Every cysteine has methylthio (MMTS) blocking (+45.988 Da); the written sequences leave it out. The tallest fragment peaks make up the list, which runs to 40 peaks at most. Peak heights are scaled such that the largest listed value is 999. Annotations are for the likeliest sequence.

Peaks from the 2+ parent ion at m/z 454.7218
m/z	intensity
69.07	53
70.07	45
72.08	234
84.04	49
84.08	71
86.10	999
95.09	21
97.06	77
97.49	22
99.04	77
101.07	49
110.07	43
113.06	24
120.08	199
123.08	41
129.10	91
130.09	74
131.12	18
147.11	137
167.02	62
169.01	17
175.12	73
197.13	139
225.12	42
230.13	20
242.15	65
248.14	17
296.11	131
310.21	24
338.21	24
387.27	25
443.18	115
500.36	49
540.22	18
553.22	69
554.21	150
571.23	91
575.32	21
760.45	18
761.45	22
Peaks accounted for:
ion	m/z
Imm-L/I	86.10
Imm-F	120.08
y4-NH3+	554.21
a2+	197.13
y1+	147.11
y2+	296.11
y3+	443.18
y1-H2O+	129.10
y4+	571.23
y1-NH3+	130.09
Imm-K-NH3	84.08
y4-H2O+	553.22
internal-IQ	242.15
a1+	84.04
Imm-Q	101.07
b2+	225.12
a3+	310.21
b3+	338.21
ID: [-17.0265]-QLIQFCK
Match probability: 99%
Runners-up: n/a
Molecular formula: C41H65N9O10S2 | Mass error: -0.6 ppm | Share of listed intensity explained: 72% | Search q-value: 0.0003 | Stretches of unproven order: Q1-L2

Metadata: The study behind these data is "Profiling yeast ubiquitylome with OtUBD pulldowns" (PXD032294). Sampled organism(s): Saccharomyces cerevisiae. Experimental condition: material: whole cell lysate, affinity pulldown eluate; medium: YPD; time: mid-exponential phase. Digestion: trypsin. The mass spectrometer used for acquisition was Q Exactive.